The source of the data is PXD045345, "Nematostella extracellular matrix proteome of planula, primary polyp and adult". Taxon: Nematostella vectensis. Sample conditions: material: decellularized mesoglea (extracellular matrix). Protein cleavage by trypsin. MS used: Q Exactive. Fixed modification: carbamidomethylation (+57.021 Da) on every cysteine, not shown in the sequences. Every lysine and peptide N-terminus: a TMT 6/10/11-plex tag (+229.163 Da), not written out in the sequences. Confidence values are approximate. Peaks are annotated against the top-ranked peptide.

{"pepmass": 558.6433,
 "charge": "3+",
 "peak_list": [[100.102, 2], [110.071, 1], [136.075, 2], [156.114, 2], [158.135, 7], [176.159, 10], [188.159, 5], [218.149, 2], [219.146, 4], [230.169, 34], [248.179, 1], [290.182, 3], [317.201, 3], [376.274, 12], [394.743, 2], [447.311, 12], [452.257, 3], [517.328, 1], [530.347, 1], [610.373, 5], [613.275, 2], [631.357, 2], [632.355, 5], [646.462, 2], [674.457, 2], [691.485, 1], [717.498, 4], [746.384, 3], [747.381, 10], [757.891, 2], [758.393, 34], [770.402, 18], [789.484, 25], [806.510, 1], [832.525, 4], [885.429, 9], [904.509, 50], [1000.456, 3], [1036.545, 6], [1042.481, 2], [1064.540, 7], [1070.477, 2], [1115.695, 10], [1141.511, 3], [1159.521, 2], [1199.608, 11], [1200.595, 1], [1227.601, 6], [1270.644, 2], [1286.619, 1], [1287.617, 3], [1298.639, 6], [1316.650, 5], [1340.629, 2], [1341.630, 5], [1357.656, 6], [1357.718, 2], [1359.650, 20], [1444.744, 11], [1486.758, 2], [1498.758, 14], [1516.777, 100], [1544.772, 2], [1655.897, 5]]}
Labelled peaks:
904.509	b4
230.169	cleaved tag
789.484	b3
770.402	y4
376.274	y1
447.311	y2
1199.608	a6
885.429	y5
1064.540	b5
1298.639	b7
1036.545	a5
1227.601	b6
610.373	y3
317.201	b1
1000.456	y6
646.462	a2
136.075	immonium Y
1270.644	a7
674.457	b2
1357.718	y7
Potential peptides:
1) SKDDCYAK, probability 99%
Modified residues: only the fixed ones
Formula: C64[13C]12H123N14[15N]3O22S
Backbone bonds with an ion: 7 of 7
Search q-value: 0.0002
Species: Nematostella vectensis
Observed mass: 1672.908 Da